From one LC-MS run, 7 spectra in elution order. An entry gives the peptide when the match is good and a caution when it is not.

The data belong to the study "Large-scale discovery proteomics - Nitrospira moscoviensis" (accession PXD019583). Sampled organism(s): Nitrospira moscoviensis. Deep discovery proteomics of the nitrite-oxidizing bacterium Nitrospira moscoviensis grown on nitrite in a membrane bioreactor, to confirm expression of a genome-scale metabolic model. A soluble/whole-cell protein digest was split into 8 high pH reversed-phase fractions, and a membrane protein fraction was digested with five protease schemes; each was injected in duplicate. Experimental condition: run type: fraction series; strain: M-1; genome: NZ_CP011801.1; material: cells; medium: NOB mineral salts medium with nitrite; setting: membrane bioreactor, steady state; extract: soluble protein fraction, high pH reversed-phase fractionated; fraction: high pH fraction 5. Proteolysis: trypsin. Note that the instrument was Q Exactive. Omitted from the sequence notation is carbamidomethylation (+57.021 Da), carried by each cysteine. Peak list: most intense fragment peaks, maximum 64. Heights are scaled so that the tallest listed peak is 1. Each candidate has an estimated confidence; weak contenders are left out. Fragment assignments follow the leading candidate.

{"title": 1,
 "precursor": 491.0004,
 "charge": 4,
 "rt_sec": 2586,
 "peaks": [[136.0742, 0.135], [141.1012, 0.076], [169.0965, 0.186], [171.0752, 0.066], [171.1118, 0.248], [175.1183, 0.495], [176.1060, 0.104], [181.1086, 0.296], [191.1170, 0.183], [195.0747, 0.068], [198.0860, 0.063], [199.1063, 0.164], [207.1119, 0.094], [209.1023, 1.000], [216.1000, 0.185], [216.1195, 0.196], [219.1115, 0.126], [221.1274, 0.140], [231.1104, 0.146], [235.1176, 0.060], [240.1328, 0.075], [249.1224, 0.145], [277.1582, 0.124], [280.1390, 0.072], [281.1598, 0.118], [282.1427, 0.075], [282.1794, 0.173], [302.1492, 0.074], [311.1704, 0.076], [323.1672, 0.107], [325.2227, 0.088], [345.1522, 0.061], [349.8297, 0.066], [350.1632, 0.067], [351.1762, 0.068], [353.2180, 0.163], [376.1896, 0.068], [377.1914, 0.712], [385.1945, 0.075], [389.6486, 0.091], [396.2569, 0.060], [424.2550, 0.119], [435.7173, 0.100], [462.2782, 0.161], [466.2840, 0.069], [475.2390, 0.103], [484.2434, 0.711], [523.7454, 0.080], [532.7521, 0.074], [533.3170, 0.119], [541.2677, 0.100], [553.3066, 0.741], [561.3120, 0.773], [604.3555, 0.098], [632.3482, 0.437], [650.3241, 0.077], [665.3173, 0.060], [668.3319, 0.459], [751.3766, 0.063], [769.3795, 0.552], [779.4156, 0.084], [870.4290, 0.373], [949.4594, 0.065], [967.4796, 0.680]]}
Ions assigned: b2 209.1023 | b6 561.3120 | y4 553.3066 | b4 377.1914 | y8++ 484.2434 | y8 967.4796 | y6 769.3795 | y1 175.1183 | y5 668.3319 | b7 632.3482 | y7 870.4290 | a2 181.1086 | int PT-CO 171.1118 | int AP 169.0965 | int AF-CO 191.1170 | int PAL 282.1794 | int PT 199.1063 | int APAL 353.2180 | int FT-H2O 231.1104 | int FT 249.1224 | int FT-CO 221.1274 | Imm-Y 136.0742 | int AF 219.1115 | y4++ 277.1582 | int PALAA 424.2550 | a6 533.3170 | b6++ 281.1598 | y8+++ 323.1672 | y8-H2O++ 475.2390 | y9++ 541.2677 | y7++ 435.7173 | a7 604.3555 | b8 779.4156 | y5-H2O 650.3241 | int AP-CO 141.1012 | y6++ 385.1945 | int APA 240.1328 | y9-NH3++ 532.7521 | y6-H2O++ 376.1896 | y6-H2O 751.3766 | y11++ 665.3173
Best match: HAPALAAFTNPTTN(deam)SYKR
ID confidence: very high

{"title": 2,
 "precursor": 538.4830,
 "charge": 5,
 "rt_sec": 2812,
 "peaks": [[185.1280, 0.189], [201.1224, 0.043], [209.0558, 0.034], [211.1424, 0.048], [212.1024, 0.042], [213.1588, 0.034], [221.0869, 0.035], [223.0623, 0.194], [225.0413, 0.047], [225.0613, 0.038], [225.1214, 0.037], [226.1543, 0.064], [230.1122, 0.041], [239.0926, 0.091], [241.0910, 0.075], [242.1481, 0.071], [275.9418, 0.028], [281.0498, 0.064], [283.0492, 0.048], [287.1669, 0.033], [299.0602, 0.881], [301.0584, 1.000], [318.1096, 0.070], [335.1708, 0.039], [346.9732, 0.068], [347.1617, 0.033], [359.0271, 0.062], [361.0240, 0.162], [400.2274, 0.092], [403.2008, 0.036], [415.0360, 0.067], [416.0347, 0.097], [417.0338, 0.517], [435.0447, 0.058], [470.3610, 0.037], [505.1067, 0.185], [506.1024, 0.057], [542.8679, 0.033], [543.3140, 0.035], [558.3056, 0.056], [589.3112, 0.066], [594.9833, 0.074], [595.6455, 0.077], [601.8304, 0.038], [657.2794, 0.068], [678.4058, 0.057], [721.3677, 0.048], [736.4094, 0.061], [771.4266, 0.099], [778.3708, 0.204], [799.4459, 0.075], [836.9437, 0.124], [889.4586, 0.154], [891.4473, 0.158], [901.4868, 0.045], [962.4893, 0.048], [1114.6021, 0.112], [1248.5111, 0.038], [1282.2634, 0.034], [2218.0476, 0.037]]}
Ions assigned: b16-NH3++ 891.4473 | y8 889.4586 | y15++ 836.9437 | y10 1114.6021 | y14++ 771.4266 | b6-H2O 657.2794 | y12++ 678.4058 | y15+++ 558.3056 | y6 721.3677
Best match: QSETQTVLQMADLKPKPATEESKK as its M+1 isotope
ID confidence: high

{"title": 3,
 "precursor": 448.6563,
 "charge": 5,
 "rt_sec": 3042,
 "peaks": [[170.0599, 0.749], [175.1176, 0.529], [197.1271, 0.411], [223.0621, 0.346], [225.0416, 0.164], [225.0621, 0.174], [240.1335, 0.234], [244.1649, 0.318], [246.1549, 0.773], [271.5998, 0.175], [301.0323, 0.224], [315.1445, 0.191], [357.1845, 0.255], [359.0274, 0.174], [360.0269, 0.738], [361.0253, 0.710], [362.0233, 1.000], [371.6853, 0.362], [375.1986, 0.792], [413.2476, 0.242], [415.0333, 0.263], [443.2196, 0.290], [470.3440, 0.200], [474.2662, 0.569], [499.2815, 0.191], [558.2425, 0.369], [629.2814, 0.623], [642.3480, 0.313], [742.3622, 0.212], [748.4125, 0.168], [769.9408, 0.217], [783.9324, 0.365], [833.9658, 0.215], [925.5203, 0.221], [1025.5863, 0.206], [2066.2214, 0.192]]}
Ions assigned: y3 375.1986 | y2 246.1549 | y4 474.2662 | y1 175.1176 | b14++ 783.9324 | b6 642.3480 | y3-H2O 357.1845 | b13+++ 499.2815 | b13++ 748.4125
Best match: AALEKEPLKRPFDAVVVEAR as its M+1 isotope
ID confidence: high

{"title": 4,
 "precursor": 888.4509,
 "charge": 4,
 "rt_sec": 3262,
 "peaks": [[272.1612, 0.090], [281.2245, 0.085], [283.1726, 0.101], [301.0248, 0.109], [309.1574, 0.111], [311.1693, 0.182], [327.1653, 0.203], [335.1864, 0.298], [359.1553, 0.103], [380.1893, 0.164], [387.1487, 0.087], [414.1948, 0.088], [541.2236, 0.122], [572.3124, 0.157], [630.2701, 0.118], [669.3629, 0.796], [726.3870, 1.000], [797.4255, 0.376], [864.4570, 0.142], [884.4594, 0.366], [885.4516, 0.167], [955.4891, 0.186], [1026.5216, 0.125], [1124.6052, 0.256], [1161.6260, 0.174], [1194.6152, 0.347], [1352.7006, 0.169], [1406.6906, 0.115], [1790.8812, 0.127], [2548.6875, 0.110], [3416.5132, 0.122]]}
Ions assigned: y8 726.3870 | y7 669.3629 | y9 797.4255 | y10 884.4594 | y14 1194.6152 | y7++ 335.1864 | int PQT 327.1653 | y11 955.4891 | int AAPA 311.1693 | y6 572.3124 | b18 1790.8812 | y12 1026.5216 | b6-H2O 541.2236 | b7 630.2701 | b14 1406.6906 | b4 359.1553 | int SPQT 414.1948 | int DAEA 387.1487
Best match: AATDAEAPAQRPVQSPLSPQTPAAPAAASAGPPAASAR as its M+1 isotope
ID confidence: moderate
Competing matches: AATDAEAPAQRPVQSPLSPQ(deam)TPAAPAAASAGPPAASAR - very low

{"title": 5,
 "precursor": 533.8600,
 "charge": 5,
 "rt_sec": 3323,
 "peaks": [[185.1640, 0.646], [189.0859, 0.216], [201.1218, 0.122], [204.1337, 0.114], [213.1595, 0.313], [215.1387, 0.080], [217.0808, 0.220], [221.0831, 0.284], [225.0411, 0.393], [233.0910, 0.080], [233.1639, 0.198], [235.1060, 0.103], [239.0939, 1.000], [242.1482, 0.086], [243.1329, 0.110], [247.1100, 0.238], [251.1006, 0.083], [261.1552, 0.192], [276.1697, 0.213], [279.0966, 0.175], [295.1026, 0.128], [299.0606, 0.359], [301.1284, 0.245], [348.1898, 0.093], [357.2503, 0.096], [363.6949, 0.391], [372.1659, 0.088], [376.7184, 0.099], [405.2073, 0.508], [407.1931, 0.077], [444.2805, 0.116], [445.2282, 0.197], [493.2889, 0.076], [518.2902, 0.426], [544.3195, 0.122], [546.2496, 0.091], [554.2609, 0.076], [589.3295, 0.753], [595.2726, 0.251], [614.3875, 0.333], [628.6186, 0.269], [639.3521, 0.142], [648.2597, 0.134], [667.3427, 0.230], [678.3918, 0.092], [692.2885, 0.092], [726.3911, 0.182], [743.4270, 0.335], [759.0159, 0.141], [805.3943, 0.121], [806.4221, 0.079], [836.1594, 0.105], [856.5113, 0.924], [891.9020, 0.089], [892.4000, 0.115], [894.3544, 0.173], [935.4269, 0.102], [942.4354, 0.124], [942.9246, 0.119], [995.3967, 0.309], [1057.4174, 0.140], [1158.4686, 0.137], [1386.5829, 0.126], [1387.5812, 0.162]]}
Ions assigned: y7 589.3295 | y5 405.2073 | y6 518.2902 | y8++ 363.6949 | y18+++ 628.6186 | b5 667.3427 | a2 233.1639 | y9++ 445.2282 | b2 261.1552 | y8 726.3911 | a5 639.3521 | y21+++ 759.0159 | y18++ 942.4354 | y17++ iso1 892.4000 | y2 204.1337 | y4 348.1898 | y11++ 546.2496 | y17++ 891.9020 | int YHA 372.1659 | int AIG 242.1482 | int KYD 407.1931 | int FKYD 554.2609
Best match: IFKYDITGGRYEESDYHAIGSGGK as its M+2 isotope
ID confidence: very high

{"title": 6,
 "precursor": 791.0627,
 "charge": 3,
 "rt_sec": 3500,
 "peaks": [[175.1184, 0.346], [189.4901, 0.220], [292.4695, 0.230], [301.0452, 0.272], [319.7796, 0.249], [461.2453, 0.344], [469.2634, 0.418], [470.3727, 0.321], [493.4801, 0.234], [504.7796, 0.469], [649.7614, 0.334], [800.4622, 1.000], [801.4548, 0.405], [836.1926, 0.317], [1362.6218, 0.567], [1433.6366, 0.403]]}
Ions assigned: b7 800.4622 | y12 1362.6218 | b9++ 504.7796 | b8++ 469.2634 | y1 175.1184 | y5 461.2453
Best match: RLTTSLQHAWTDQLEEGSAAR as its M+1 isotope
ID confidence: high

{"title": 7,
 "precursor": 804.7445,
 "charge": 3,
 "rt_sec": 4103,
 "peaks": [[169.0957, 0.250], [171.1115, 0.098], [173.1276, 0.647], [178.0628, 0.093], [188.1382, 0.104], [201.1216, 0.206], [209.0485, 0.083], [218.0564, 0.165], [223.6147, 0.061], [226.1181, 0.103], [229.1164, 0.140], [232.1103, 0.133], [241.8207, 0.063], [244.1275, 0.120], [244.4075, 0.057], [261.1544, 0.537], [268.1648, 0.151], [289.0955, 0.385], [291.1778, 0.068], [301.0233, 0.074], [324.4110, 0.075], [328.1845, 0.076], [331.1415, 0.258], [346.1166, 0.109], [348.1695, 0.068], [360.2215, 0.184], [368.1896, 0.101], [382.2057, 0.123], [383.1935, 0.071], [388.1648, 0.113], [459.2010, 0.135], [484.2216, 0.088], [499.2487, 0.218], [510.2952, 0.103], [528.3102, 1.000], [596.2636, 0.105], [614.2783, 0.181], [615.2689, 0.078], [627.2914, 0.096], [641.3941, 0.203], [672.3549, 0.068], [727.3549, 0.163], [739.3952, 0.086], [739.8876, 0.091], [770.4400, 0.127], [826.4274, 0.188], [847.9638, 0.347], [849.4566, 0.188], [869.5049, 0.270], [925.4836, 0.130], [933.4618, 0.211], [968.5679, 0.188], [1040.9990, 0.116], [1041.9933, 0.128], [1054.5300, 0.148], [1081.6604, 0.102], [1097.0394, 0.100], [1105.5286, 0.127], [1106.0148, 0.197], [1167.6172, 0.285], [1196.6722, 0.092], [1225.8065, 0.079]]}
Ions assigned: y5 528.3102 | y2 261.1544 | y16++ 847.9638 | y8 869.5049 | b3 331.1415 | int PN(deam)GTK 499.2487 | y6 641.3941 | y9 968.5679 | y3 360.2215 | int PN(deam)GTKD 614.2783 | int PAV 268.1648 | b4 459.2010 | y7 770.4400 | int PAVN 382.2057 | y2-NH3 244.1275 | int QCV 388.1648 | int GCQ 346.1166 | y10 1081.6604 | b2 171.1115 | y11 1196.6722 | int DIV 328.1845
Best match: LGCQCVPN(deam)GTKDIVVEIPAVNK
ID confidence: high